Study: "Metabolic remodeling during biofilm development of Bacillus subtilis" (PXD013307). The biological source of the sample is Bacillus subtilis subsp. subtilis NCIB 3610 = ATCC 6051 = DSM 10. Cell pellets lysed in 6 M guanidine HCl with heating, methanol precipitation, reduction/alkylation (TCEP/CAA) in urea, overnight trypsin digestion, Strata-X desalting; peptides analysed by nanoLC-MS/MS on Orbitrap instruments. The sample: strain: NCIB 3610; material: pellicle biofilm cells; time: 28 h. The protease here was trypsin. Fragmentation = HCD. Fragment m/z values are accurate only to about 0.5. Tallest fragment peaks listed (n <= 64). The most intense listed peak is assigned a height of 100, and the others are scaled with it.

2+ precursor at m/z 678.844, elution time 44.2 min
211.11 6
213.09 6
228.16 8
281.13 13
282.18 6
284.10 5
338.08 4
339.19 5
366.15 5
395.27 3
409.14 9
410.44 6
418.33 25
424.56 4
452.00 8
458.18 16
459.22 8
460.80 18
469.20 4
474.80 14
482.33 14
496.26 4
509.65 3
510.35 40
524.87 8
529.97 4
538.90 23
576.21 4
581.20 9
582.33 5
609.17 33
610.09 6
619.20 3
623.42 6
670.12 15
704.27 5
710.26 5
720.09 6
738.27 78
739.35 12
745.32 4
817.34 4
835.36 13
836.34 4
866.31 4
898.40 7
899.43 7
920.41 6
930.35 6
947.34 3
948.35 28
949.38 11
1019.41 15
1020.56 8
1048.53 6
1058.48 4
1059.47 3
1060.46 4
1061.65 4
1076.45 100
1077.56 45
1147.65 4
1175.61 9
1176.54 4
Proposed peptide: DGSLHVEPIAGVY
Confidence: high, 99%
Other candidates: nothing close
Modified residues: none; Elemental formula: C61H93N15O20; Explained intensity: 71%; Organism: Bacillus subtilis; Cleavage: one end was not made by the enzyme; Residues the ladder does not order: D1-V6
Marked peaks:
m/z 281.13: y2
m/z 338.08: y3
m/z 409.14: y4
m/z 619.20: y6
m/z 609.17: b6
m/z 738.27: b7
m/z 835.36: b8
m/z 418.33: b8(2+)
m/z 948.35: b9
m/z 474.80: b9(2+)
m/z 1019.41: b10
m/z 1076.45: b11
m/z 538.90: b11(2+)
m/z 1175.61: b12
m/z 817.34: b8-H2O
m/z 930.35: b9-H2O
m/z 1058.48: b11-H2O
m/z 581.20: a6
m/z 710.26: a7
m/z 920.41: a9
m/z 1048.53: a11
m/z 510.35: b10(2+) or b5
m/z 610.09: b6 M+1
m/z 739.35: b7 M+1
m/z 836.34: b8 M+1
m/z 949.38: b9 M+1
m/z 1020.56: b10 M+1
m/z 1059.47: b11-H2O M+1
m/z 1077.56: b11 M+1
m/z 1176.54: b12 M+1